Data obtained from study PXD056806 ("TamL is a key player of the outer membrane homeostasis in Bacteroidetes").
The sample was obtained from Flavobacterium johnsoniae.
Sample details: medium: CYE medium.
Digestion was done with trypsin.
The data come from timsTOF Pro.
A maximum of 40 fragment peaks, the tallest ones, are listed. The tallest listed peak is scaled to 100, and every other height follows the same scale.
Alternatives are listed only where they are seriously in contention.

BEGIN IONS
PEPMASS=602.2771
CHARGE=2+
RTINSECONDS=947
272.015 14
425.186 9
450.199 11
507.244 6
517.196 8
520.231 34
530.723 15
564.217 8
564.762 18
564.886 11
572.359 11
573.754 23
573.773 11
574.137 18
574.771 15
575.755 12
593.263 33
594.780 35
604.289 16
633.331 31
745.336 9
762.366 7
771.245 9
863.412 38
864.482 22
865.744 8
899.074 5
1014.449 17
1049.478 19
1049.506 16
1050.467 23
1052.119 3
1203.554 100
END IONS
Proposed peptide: GPGETEIETDR
Estimated confidence: almost certain, 99%
Modifications: none
Elemental formula: C48H78N14O22
Intensity explained: 49%
Bonds covered: 6 of 10
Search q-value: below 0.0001
Measured neutral mass: 1202.540 Da
What each peak is:
* 520.231 = y4
* 633.331 = y5
* 762.366 = y6
* 863.412 = y7
* 1049.478 = y9
* 573.773 = y10++
* 745.336 = y6-NH3
* 564.762 = y10-H2O++
* 593.263 = p-H2O++
* 1203.554 = p